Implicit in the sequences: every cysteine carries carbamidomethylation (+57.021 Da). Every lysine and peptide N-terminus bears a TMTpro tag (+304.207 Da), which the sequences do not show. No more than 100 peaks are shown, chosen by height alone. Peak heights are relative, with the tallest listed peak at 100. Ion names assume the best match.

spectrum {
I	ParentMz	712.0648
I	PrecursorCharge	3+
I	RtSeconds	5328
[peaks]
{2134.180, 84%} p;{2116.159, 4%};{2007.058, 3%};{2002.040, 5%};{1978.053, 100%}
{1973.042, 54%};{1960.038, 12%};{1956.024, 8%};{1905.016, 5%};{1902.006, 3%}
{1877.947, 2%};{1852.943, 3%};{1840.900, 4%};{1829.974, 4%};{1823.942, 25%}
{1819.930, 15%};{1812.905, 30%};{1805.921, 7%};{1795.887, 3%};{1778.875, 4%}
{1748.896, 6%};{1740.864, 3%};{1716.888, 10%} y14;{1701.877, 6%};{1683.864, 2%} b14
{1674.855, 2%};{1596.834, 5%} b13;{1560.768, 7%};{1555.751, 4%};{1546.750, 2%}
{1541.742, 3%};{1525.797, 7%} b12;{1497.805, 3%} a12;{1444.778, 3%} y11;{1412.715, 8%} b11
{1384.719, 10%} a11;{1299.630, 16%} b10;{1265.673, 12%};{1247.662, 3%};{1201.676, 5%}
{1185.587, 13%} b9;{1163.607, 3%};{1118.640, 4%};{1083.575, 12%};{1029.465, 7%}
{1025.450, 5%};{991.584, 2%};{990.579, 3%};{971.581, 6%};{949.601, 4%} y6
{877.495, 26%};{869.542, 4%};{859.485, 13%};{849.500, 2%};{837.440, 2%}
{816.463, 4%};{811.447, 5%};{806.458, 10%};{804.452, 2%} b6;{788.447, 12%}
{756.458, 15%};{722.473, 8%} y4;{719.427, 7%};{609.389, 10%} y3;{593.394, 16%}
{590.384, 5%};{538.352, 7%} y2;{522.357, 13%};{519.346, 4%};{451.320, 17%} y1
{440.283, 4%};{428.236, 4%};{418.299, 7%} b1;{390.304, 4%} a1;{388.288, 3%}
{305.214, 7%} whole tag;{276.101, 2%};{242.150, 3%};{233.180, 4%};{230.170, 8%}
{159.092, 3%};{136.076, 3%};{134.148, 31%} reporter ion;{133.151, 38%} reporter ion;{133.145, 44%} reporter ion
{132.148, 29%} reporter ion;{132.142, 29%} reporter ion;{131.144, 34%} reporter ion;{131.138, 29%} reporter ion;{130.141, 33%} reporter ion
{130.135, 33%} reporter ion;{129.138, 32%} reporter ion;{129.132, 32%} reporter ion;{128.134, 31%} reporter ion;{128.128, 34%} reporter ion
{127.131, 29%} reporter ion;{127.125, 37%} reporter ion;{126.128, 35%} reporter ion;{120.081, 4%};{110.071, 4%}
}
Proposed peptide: IGNTGGMLDNILASK and a sodium ion in place of a proton (+21.982 Da), position not fixed by the fragments
Conf.: 0.90
Also possible: none
From protein: ATP-citrate synthase (Acly, P16638); Protein positions: 635-649

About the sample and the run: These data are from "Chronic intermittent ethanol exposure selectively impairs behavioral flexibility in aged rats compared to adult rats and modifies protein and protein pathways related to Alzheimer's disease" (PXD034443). Organism: Rattus norvegicus. Experimental condition: material: hippocampus; time: young adult (8 weeks old at start); tmt mix: ethanol gavage and water gavage rats; fraction: 15. The protease used was trypsin. Mass spectrometer used: Q Exactive HF.